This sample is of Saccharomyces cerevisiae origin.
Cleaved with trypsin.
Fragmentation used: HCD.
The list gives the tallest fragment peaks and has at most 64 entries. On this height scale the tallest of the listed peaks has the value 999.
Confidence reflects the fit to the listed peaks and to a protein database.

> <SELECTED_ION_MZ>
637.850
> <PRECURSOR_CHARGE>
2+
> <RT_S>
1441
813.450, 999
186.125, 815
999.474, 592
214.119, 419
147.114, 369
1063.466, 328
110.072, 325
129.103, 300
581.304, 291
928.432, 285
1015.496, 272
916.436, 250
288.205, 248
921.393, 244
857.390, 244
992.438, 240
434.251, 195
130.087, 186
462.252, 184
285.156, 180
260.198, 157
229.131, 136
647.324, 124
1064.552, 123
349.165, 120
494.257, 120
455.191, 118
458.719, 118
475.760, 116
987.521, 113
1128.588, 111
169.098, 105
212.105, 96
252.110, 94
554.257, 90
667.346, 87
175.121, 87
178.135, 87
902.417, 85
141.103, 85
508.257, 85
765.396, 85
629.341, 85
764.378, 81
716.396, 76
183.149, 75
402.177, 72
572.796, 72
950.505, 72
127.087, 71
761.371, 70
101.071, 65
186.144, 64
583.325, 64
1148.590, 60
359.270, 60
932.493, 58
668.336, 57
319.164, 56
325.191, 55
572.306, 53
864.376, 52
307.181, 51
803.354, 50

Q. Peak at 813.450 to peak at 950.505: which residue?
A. The separation is 137.055, consistent with histidine (H) at residue mass 137.059.

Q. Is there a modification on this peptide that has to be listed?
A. The answer is no.

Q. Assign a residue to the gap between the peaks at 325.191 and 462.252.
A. That is a gap of 137.061, so it matches histidine (H) (residue mass 137.059).

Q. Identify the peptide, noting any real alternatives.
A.
1) LPNHPGGQDVIK: 0.99

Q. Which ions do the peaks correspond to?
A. y_8 at 813.450, y_1 at 147.114, immonium H at 110.072, y_1-H2O at 129.103, y_11++ at 581.304, b_10 at 1015.496, b_9 at 916.436, a_4 at 434.251, y_1-NH3 at 130.087, b_4 at 462.252, y_2 at 260.198, y_10 at 1064.552, int. PNH at 349.165, int. PGGQD at 455.191, b_9++ at 458.719, y_9++ at 475.760, b_11 at 1128.588, int. PGG at 212.105, int. PGGQDV at 554.257, b_10++ at 508.257, p-NH3++ at 629.341, y_7 at 716.396, a_2 at 183.149, y_11-NH3++ at 572.796, y_9 at 950.505, immonium Q at 101.071, y_3 at 359.270, y_9-H2O at 932.493, b_3 at 325.191, y_11-H2O++ at 572.306, b_3-H2O at 307.181

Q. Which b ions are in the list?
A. b3, b4, b9, b10 and b11.

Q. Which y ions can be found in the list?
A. y1, y2, y3, y7, y8, y9, y10 and y11.